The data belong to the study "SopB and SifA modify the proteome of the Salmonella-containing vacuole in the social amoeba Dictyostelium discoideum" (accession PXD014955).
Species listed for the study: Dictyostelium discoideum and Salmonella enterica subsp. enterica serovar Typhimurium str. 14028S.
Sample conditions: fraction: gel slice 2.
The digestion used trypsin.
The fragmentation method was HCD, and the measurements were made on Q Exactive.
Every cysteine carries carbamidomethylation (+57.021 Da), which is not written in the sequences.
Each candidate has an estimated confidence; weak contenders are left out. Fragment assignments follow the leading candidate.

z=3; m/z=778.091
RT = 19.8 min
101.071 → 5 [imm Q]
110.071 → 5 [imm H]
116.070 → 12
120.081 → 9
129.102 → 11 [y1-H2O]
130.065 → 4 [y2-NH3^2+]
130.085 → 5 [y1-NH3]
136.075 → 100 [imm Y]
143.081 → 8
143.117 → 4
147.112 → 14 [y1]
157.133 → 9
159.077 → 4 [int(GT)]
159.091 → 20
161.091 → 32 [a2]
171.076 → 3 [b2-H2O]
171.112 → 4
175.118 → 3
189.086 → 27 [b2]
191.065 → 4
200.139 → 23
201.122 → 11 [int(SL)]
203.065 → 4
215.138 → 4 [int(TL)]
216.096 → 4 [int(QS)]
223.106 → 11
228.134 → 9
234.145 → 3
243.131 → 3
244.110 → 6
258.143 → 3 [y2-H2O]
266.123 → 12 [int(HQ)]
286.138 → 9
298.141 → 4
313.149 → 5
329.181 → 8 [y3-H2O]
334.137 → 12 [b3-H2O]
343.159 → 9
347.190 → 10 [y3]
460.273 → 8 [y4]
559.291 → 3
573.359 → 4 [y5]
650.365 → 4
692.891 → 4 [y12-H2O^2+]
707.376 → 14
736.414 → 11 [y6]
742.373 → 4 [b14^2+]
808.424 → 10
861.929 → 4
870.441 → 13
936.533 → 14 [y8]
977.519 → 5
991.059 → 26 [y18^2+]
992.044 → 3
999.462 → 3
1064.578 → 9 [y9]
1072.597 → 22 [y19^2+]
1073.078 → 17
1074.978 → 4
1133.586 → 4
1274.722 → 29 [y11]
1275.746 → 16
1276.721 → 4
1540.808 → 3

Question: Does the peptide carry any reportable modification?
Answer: No, none to report.

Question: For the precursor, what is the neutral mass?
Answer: 2331.251 Da. Working: subtract the proton mass 1.00728 from the m/z, then multiply by 3.

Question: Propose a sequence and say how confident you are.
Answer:
- TSYGGTLLHQPLQSLYLLAEK (0.99)

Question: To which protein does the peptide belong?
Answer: Poly [ADP-ribose] polymerase (DDB_G0286613, Q54LJ4, Dictyostelium discoideum), residues 1104 to 1124.

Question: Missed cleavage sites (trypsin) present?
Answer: It has none.

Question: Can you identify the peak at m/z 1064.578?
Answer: m/z 1064.578 corresponds to y9, i.e. the last 9 residues (QSLYLLAEK), charge 1+.

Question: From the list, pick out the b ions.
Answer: b2 and b14.